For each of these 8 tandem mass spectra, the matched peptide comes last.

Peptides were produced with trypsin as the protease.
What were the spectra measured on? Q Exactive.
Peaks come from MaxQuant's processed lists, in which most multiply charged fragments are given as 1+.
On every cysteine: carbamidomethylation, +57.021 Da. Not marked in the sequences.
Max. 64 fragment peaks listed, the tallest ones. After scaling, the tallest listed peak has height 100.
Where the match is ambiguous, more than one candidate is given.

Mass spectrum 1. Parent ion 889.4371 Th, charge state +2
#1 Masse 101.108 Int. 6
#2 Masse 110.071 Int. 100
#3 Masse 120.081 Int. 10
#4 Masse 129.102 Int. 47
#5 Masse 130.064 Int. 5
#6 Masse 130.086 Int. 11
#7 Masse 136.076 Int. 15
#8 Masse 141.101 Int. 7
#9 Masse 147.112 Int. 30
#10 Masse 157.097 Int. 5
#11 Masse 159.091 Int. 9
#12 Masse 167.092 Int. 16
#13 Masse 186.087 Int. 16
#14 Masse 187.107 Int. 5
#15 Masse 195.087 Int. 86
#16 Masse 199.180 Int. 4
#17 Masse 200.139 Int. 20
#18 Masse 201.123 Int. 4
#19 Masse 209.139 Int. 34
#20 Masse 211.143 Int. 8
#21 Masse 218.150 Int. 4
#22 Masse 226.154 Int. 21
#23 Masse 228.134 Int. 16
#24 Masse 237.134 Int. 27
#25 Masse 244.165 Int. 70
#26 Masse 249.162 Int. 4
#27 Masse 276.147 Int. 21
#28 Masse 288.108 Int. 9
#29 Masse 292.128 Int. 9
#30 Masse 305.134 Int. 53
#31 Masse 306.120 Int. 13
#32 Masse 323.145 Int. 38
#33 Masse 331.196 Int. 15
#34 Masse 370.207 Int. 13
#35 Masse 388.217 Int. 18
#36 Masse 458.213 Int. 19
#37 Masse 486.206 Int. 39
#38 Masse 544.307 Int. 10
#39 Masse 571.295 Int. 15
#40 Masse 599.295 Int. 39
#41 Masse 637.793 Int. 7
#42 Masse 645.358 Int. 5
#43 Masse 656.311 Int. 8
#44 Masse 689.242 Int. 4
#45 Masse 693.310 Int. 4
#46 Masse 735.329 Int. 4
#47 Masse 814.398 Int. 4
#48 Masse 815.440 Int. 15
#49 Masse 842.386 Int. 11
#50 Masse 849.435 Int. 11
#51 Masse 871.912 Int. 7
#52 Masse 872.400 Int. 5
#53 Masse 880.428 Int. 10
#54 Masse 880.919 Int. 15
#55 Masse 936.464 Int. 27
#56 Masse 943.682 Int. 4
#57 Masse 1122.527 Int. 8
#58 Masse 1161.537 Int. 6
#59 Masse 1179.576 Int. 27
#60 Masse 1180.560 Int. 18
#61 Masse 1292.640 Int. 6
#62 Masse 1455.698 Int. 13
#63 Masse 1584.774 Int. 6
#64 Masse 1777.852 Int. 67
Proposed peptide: HGQYIGWSGFTGVGSPK - firm, 99%
PTMs: none
Fragment annotation: imm. K (101.11), imm. H (110.07), imm. F (120.08), y1-H2O (129.10), y1-NH3 (130.09), imm. Y (136.08), y1 (147.11), internal-GV (157.10), imm. W (159.09), a2 (167.09), internal-GQ (186.09), b2 (195.09), y2-H2O (226.15), y2 (244.17), internal-QY (292.13), b3-H2O (305.13), b3-NH3 (306.12), b3 (323.15), y3 (331.20), y4-H2O (370.21), y4 (388.22), a4 (458.21), b4 (486.21), y6 (544.31), a5 (571.30), b5 (599.30), y7 (645.36), b6 (656.31), a7 (814.40), b7 (842.39), y9 (849.44), p-H2O^2 (880.43), p-NH3^2 (880.92), y10 (936.46), y12 (1179.58), y13 (1292.64), p (1777.85)

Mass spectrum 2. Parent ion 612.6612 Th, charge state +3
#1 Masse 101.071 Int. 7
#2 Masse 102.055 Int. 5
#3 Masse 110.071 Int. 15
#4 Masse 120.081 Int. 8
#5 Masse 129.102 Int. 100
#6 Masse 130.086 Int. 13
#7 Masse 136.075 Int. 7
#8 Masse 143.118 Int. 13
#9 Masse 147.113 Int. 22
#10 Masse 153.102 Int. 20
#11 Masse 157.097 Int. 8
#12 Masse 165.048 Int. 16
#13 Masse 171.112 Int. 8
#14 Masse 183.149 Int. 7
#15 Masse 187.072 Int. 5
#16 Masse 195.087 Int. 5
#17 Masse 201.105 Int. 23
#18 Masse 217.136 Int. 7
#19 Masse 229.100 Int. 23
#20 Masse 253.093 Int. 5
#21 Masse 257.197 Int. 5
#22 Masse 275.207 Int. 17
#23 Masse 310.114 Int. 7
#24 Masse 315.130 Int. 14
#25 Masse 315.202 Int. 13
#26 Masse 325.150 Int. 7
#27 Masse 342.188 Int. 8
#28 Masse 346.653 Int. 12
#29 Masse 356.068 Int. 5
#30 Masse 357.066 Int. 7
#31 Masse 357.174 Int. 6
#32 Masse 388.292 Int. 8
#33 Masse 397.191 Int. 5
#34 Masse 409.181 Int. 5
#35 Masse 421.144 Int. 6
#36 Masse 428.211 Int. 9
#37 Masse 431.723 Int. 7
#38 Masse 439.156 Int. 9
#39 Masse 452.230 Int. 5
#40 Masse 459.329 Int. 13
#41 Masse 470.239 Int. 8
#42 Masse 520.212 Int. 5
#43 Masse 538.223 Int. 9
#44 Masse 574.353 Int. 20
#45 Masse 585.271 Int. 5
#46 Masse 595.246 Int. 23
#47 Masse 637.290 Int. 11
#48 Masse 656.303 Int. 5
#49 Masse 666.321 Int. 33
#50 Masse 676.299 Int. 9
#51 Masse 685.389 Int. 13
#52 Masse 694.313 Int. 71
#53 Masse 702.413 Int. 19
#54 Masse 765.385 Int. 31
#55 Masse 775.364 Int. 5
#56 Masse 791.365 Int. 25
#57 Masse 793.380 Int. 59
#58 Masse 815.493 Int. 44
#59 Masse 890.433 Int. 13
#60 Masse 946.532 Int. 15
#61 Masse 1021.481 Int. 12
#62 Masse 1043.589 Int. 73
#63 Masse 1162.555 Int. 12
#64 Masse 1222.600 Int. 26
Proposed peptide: GVEGHDVVPMLQKALDK - firm, 99%
PTMs: none
Fragment annotation: imm. Q (101.07), imm. E (102.06), imm. H (110.07), a2 (129.10), y1-NH3 (130.09), y1 (147.11), b2 (157.10), internal-EG (187.07), internal-GH (195.09), internal-PM-CO (201.11), internal-PM (229.10), internal-HD (253.09), internal-GHD (310.11), b4-H2O (325.15), b8^2 (397.19), internal-GHDV (409.18), internal-EGHD (439.16), internal-PMLQ (470.24), y5 (574.35), b6 (595.25), a7 (666.32), b7-H2O (676.30), y6-NH3 (685.39), b7 (694.31), y6 (702.41), a8 (765.39), b8-H2O (775.36), b8 (793.38), y7 (815.49), b9 (890.43), y8 (946.53), b10 (1021.48), y9 (1043.59)

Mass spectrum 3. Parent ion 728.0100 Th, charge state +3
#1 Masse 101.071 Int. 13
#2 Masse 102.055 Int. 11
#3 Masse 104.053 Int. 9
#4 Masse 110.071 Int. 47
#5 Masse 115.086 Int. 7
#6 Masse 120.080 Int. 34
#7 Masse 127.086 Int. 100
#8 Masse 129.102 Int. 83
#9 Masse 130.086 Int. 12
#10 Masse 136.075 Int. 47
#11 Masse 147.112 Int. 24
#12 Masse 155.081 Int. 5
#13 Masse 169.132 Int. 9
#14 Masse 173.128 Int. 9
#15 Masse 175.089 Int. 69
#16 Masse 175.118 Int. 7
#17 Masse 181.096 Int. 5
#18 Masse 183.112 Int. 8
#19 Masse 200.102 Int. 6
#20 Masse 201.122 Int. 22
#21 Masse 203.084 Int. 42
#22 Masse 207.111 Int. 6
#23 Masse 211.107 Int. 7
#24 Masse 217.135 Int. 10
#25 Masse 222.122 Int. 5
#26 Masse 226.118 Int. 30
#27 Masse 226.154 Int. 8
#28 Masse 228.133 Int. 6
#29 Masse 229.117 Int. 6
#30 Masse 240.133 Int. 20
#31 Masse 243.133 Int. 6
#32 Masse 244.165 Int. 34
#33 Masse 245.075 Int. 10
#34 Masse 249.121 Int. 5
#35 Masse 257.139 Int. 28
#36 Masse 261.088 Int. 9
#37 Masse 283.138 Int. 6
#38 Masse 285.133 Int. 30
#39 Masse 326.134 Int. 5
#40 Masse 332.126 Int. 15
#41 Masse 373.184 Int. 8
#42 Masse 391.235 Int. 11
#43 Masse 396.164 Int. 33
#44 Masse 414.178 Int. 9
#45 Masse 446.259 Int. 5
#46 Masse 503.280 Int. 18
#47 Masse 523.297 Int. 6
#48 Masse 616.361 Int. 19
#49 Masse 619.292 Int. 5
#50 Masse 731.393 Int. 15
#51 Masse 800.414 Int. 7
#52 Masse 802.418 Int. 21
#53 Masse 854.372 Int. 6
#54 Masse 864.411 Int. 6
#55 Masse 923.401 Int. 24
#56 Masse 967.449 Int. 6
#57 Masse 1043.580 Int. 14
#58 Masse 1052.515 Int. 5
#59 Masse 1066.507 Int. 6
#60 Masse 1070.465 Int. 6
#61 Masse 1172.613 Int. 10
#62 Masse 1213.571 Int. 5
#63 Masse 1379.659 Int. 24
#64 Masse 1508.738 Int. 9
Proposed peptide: AMEVDEKPTESYADIGGLEK - firm, 99%
PTMs: none
Fragment annotation: imm. E (102.06), imm. M (104.05), y1-H2O (129.10), y1-NH3 (130.09), imm. Y (136.08), y1 (147.11), a2 (175.09), b2 (203.08), internal-IGG (228.13), b3 (332.13), y4 (446.26), y5 (503.28), y6 (616.36), y7 (731.39), y8 (802.42), y10 (1052.52), y13 (1379.66)

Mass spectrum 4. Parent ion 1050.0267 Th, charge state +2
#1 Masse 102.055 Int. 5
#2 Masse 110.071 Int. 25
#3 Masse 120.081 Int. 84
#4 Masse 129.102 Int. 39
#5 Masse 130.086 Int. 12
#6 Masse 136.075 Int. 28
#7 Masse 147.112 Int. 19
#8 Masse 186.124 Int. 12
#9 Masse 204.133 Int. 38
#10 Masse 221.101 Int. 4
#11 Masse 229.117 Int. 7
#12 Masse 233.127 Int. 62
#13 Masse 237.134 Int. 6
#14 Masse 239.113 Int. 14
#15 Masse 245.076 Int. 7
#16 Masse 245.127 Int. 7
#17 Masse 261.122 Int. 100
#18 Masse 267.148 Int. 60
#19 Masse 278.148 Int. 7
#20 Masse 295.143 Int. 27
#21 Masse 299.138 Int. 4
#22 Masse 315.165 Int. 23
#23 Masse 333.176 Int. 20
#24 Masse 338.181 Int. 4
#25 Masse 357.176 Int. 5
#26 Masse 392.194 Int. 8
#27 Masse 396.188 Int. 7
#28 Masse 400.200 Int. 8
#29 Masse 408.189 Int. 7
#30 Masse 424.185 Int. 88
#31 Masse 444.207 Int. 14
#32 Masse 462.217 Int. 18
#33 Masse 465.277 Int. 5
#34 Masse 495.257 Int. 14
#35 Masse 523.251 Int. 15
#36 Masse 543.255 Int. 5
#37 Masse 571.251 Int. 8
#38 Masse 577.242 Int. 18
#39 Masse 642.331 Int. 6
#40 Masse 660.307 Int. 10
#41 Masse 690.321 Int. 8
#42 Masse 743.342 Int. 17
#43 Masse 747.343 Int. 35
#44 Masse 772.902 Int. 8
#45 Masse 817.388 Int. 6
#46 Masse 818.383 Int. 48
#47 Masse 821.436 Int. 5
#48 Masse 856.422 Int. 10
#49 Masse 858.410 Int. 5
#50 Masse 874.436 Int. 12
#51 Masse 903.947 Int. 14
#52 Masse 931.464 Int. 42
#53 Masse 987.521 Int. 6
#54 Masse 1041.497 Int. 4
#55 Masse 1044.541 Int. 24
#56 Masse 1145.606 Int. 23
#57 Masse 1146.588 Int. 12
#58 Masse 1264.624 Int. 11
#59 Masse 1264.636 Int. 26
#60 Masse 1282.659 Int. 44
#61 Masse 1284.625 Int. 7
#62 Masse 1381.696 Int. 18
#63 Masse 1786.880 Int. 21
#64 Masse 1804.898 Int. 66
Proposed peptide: FFPYYVHTIIAGLDEEGK - firm, 99%
PTMs: none
Fragment annotation: imm. E (102.06), imm. H (110.07), imm. F (120.08), y1-H2O (129.10), y1-NH3 (130.09), imm. Y (136.08), y1 (147.11), y2-H2O (186.12), y2 (204.13), internal-HT-H2O (221.10), internal-LD (229.12), internal-PY-CO (233.13), internal-VH (237.13), internal-HT (239.11), internal-DE (245.08), internal-FP (245.13), internal-PY (261.12), a2 (267.15), b2 (295.14), y3-H2O (315.17), y3 (333.18), internal-VHT (338.18), internal-AGLD (357.18), b3 (392.19), internal-FPY (408.19), internal-PYY (424.19), y4-H2O (444.21), y4 (462.22), internal-HTII (465.28), internal-PYYV (523.25), internal-FPYY (571.25), y5 (577.24), internal-PYYVH (660.31), y6 (690.32), y7 (747.34), y14^2 (772.90), b6 (817.39), y8 (818.38), y9 (931.46), p-NH3^2 (1041.50), y10 (1044.54), y11 (1145.61), y12-H2O (1264.64), y12 (1282.66), y16-H2O (1786.88), y16 (1804.90)

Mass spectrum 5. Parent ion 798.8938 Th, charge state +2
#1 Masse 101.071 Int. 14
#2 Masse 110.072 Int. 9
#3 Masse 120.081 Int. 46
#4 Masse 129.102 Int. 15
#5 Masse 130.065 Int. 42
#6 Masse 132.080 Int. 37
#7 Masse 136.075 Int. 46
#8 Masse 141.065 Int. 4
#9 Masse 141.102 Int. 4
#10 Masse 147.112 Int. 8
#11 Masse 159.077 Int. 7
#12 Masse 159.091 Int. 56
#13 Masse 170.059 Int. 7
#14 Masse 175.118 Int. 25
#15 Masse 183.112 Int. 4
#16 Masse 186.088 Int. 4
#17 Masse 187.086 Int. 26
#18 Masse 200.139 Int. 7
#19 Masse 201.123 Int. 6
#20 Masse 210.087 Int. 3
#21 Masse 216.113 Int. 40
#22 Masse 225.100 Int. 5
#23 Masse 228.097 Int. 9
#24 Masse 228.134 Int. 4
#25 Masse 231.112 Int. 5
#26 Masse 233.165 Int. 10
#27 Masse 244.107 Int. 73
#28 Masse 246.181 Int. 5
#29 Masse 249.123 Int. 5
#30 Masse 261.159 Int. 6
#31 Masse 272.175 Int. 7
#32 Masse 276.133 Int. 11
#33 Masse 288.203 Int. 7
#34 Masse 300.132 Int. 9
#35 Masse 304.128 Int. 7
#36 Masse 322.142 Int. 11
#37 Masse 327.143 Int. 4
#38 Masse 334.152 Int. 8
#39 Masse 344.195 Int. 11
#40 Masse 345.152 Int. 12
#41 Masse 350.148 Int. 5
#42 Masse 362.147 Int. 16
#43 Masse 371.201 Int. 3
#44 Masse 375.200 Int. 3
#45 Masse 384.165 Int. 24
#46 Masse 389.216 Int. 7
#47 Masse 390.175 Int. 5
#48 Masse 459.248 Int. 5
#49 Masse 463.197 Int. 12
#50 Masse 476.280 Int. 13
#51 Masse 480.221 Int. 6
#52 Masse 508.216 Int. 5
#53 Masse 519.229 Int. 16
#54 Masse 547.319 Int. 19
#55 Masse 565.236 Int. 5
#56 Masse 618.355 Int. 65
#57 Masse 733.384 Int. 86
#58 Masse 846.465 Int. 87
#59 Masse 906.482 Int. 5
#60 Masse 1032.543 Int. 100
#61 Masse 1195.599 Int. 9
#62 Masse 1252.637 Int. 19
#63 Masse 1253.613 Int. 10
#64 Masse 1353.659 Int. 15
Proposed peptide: GWTGYWIDAASTLR - firm, 99%
PTMs: none
Fragment annotation: imm. Y (136.08), internal-TG-H2O (141.07), internal-TG (159.08), imm. W (159.09), y1 (175.12), a2 (216.11), b2 (244.11), y2 (288.20), b3-H2O (327.14), b3 (345.15), internal-YW (350.15), b4-H2O (384.17), y4-NH3 (459.25), y4 (476.28), internal-WTGY (508.22), y5 (547.32), b5 (565.24), y6 (618.36), y7 (733.38), y8 (846.47), y9 (1032.54), y10 (1195.60), y11 (1252.64), y12 (1353.66)

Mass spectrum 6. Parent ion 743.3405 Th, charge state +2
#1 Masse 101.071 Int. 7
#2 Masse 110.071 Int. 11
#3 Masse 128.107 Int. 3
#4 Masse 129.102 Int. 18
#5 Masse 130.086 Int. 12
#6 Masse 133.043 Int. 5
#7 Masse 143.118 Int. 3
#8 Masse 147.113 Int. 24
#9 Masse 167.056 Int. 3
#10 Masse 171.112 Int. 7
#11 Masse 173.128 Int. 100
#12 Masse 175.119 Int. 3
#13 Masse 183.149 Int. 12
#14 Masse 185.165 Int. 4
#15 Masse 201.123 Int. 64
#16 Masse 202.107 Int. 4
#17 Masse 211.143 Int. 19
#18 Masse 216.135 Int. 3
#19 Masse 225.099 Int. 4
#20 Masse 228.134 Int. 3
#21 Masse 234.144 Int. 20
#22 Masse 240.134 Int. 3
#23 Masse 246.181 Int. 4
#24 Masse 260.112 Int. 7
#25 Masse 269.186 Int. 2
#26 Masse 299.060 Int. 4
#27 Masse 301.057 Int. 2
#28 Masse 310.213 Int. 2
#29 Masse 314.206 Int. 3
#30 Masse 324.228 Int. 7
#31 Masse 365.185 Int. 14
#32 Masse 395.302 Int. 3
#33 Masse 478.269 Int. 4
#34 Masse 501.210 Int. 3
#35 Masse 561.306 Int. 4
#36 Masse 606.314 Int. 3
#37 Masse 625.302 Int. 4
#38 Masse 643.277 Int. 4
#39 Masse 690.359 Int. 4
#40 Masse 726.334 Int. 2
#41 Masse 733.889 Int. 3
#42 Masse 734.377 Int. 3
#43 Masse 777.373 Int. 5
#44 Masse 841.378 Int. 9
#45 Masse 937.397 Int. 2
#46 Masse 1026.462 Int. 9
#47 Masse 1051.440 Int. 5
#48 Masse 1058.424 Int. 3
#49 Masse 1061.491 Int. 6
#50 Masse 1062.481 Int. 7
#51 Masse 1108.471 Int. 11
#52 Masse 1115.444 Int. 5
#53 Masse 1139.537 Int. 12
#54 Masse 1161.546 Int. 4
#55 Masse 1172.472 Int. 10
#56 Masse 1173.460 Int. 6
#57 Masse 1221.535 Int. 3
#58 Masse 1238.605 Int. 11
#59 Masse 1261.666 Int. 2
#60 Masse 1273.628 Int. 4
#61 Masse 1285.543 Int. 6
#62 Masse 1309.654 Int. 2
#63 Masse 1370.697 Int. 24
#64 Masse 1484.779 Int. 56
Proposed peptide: TVLGGGCAEM(+15.99)IM(+15.99)SK - firm, 99%
PTMs: oxidation on M10 and oxidation on M12
Fragment annotation: y1-H2O (129.10), y1-NH3 (130.09), imm. C(cam) (133.04), internal-LG-CO (143.12), y1 (147.11), internal-LG (171.11), a2 (173.13), b2 (201.12), y2-H2O (216.14), internal-LGG (228.13), y2 (234.14), b3 (314.21), y8^2 (501.21), y12^2 (643.28), y7-CH4SO (777.37), y7 (841.38), y9 (1058.42), y11-CH4SO (1108.47), y10 (1115.44), y11 (1172.47), y12 (1285.54)

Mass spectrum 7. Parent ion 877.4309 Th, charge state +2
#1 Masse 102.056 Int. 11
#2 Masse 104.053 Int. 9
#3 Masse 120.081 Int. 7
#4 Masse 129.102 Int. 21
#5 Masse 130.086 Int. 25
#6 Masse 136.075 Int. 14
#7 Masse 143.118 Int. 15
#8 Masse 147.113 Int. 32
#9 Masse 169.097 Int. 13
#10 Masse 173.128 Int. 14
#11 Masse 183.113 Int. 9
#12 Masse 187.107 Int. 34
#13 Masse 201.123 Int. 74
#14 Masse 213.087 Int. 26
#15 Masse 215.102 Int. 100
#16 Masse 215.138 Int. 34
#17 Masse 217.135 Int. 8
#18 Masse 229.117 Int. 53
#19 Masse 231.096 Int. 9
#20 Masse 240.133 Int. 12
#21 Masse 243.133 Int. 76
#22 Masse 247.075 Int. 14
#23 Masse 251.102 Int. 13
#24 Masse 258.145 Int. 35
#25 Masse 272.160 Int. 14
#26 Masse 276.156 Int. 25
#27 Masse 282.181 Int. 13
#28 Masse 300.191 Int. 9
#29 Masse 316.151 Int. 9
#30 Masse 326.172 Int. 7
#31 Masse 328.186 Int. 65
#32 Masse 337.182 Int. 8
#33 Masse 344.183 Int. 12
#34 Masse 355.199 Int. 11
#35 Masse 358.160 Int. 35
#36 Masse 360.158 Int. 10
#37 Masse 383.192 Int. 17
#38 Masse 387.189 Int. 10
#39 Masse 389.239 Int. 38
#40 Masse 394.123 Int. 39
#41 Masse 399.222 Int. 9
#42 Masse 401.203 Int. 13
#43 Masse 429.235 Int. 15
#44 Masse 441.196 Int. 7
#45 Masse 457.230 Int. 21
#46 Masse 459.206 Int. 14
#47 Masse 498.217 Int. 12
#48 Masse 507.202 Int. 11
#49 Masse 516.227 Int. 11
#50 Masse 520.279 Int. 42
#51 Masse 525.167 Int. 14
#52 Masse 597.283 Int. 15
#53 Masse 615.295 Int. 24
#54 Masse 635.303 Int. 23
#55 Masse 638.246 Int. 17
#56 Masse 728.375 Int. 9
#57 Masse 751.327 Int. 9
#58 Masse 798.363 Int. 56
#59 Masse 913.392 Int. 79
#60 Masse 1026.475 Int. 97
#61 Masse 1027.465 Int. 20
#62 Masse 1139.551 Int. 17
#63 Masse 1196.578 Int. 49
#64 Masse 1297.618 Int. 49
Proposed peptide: VDLETGIIDYDMLEK - firm, 99%
PTMs: none
Fragment annotation: imm. E (102.06), imm. M (104.05), y1-H2O (129.10), y1-NH3 (130.09), imm. Y (136.08), y1 (147.11), a2 (187.11), internal-DL-CO (201.12), internal-ET-H2O (213.09), b2 (215.10), internal-LE-CO (215.14), internal-DL (229.12), internal-ET (231.10), internal-LE (243.13), internal-DM (247.08), y2-H2O (258.15), internal-TGI (272.16), y2 (276.16), a3 (300.19), b3 (328.19), internal-DLE (358.16), internal-DML (360.16), y3 (389.24), internal-DYD (394.12), internal-GIID (399.22), internal-LETG (401.20), a4 (429.24), b4 (457.23), internal-DLET (459.21), internal-IDYD (507.20), y4 (520.28), b6-H2O (597.28), b6 (615.30), y5 (635.30), b7 (728.38), y6 (798.36), y7 (913.39), y8 (1026.48), y9 (1139.55), y10 (1196.58), y11 (1297.62)

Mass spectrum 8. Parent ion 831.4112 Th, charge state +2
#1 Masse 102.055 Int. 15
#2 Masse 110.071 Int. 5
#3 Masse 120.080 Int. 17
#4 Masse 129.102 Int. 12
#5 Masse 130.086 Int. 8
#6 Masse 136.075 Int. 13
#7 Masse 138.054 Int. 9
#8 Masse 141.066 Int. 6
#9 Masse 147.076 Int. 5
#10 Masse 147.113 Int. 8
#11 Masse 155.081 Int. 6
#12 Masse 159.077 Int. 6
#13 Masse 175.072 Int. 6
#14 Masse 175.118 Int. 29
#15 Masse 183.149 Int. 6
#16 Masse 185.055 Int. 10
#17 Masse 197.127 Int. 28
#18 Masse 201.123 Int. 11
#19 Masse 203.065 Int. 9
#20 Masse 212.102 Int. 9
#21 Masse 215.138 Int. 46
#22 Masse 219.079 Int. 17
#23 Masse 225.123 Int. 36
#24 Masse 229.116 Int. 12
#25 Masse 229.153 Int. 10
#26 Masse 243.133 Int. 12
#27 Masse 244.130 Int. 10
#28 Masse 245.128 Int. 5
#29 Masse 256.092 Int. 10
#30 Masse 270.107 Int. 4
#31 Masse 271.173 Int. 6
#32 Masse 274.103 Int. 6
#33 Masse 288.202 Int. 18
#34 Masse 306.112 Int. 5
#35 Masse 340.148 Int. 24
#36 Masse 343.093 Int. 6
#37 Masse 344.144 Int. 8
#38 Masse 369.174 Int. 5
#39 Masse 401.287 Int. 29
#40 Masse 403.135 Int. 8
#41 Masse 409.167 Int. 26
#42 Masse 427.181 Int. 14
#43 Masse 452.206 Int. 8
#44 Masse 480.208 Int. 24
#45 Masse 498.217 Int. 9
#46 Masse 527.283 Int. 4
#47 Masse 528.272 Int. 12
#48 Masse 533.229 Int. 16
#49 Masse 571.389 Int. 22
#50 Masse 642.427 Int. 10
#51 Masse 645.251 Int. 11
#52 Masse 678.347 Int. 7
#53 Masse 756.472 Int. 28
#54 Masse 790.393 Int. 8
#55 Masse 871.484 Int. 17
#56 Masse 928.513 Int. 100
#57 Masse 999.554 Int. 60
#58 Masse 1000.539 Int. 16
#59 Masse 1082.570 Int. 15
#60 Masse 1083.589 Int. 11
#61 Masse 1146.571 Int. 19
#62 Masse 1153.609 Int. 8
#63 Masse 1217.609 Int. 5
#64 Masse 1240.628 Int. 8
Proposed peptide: ELDSAM(+15.99)AGDNAGILLR - firm, 99%
PTMs: oxidation on M6
Fragment annotation: a1 (102.06), internal-SA-H2O (141.07), internal-SA (159.08), internal-DS-CO (175.07), y1 (175.12), internal-DS-H2O (185.06), internal-LD-CO (201.12), internal-DS (203.07), a2 (215.14), internal-AM(+15.99) (219.08), b2-H2O (225.12), internal-LD (229.12), b2 (243.13), internal-DSA-H2O (256.09), y2-NH3 (271.17), internal-DSA (274.10), y2 (288.20), internal-SAM(+15.99) (306.11), b3-H2O (340.15), y3 (401.29), b4-H2O (427.18), b5-H2O (498.22), y5 (571.39), y6 (642.43), b6-H2O (645.25), y7 (756.47), y8 (871.48), y9 (928.51), y10 (999.55), y11 (1146.57), y12 (1217.61)